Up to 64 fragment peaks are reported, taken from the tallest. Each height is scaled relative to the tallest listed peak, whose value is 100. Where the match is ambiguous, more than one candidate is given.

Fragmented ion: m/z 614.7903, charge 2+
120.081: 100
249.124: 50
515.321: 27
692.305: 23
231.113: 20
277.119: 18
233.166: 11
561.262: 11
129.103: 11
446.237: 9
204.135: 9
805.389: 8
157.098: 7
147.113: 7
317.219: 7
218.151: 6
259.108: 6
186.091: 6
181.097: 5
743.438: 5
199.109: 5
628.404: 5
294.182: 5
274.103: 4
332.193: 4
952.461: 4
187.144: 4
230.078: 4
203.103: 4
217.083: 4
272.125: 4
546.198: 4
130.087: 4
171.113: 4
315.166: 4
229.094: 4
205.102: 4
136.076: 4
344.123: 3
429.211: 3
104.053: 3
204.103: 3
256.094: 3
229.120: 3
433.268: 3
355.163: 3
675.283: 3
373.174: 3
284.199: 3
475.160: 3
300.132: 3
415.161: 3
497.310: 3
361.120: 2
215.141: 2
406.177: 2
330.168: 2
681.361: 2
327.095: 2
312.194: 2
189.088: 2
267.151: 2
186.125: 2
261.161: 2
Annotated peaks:
147.113	y1 +K
218.151	y2 +A
332.193	y3 +N
446.237	y4 +N
561.262	y5 +D
692.305	y6 +M
805.389	y7 +I
952.461	y8 +F
277.119	b2 +EF
129.103	y1-H2O
130.087	y1-NH3
315.166	y3-NH3
429.211	y4-NH3
675.283	y6-NH3
259.108	b2-H2O
406.177	b3-H2O
249.124	a2
229.094	int NN
230.078	int DN
233.166	int FI-CO
261.161	int FI
300.132	int NNA
344.123	int DNN
361.120	int MDN
415.161	int DNNA
475.160	int MDNN
104.053	imm(M)
120.081	imm(F)
Possible sequences:
#1 EFFIMDNNAK (99%)
PTMs: none; Calculated mass: 1227.5594 Da; Precursor mass error: +5.4 ppm; Cleavages seen: 8 of 9; Protein match: AAA domain-containing protein (HMPREF9195_00268, A0AA87NSC0); Protein positions: 190-199; Precursor neutral mass: 1227.566 Da; Order not fixed by the main ion series: E1-F2
Probable co-eluting peptide: VGDTIDIPTIGK, 2+, precursor 614.84. Ions: b2 157.098, y2 204.135, b3 272.125, y3 317.219, b4 373.174, y5 515.321, y6 628.404

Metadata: The sample: material: cell pellet. The protease here was trypsin. Instrument | Q Exactive.